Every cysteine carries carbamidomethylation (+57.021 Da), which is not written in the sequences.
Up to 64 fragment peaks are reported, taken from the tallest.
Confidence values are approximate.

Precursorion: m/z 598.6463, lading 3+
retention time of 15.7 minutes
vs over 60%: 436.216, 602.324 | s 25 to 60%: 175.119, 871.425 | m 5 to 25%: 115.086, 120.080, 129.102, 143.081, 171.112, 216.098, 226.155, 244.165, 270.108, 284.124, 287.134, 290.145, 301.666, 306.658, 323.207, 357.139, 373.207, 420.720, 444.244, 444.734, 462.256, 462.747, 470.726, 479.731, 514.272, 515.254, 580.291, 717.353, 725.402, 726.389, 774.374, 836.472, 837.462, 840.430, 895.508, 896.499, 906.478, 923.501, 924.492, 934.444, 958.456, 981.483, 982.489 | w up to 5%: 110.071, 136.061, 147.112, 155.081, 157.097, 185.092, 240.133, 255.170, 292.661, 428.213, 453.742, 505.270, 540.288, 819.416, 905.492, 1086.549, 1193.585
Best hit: AANRTPPKSPGDPSKDR - confident
Molecular formula: C74H124N26O26
Precursor mass error: -0.5 ppm
Matched intensity: 62%
Backbone bonds with an ion: 11 of 16
Protein match: Tubulin polymerization-promoting protein (TPPP, O94811)
Protein positions: 10-26
Protein's organism: Homo sapiens
Measured neutral mass: 1792.917 Da
Peak labels: 175.119 [y1]; 290.145 [y2]; 505.270 [y4]; 602.324 [y5]; 301.666 [y5++]; 717.353 [y6]; 774.374 [y7]; 871.425 [y8]; 436.216 [y8++]; 958.456 [y9]; 479.731 [y9++]; 1086.549 [y10]; 143.081 [b2]; 514.272 [b5]; 836.472 [b8]; 923.501 [b9]; 462.256 [b9++]; 292.661 [y5-H2O++]; 470.726 [y9-H2O++]; 905.492 [b9-H2O]; 906.478 [b9-NH3]; 453.742 [b9-NH3++]; 115.086 [a2]; 895.508 [a9]; 155.081 [internal PG]; 157.097 [internal SP-CO]; 185.092 [internal SP]; 226.155 [internal PK]; 270.108 [internal PGD]; 323.207 [internal PPK]; 357.139 [internal SPGD]; 428.213 [internal DPSK]

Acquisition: Taxonomy: Homo sapiens. Sample conditions: clinical group: histologically normal; time: adult; material: frontal cortex; extract: basic reversed-phase peptide fractionation; method: basic reversed-phase fractionation, LTQ Orbitrap Elite; fraction: 03. Digestion enzyme: trypsin. Precursor fragmentation: HCD.